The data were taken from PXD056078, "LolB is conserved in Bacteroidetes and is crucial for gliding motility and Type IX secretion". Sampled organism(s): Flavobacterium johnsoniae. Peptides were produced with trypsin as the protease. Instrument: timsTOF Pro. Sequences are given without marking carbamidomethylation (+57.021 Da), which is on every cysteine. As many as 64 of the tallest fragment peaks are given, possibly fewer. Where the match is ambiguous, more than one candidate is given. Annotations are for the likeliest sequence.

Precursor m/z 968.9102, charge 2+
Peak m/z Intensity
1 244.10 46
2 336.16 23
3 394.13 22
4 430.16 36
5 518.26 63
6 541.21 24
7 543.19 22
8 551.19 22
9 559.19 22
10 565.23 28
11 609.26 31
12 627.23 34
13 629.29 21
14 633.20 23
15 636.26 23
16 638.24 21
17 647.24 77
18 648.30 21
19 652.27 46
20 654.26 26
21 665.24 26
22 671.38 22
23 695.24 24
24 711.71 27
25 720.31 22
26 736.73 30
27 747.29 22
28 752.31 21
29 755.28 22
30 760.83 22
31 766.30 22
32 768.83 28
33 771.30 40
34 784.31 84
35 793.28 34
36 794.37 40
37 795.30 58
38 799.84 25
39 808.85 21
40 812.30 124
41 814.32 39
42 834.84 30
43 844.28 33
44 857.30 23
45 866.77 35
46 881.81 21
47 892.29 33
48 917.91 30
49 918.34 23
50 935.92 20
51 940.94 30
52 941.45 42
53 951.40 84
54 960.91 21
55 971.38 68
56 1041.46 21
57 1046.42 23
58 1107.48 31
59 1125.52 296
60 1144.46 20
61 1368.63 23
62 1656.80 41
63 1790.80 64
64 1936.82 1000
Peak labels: y4 518.26, y6 794.37, y7 941.45, y9 1125.52, y11 1368.63, b7 812.30, y5-H2O 629.29, y13-NH3++ 799.84, b5-H2O 551.19, a7 784.31, p 1936.82
Peptide: FSSSCGWPSFFEQENK, probability 90%
Elemental formula: C87H117N21O28S
Calculated mass: 1935.8098 Da
Error: -2.0 ppm
Explained intensity: 51%
Backbone bonds with an ion: 5 of 15
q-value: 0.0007
Measured neutral mass: 1935.806 Da
Order not shown by the fragments: F1-C5, G6-W7, P8-S9, F11-E12, Q13-K16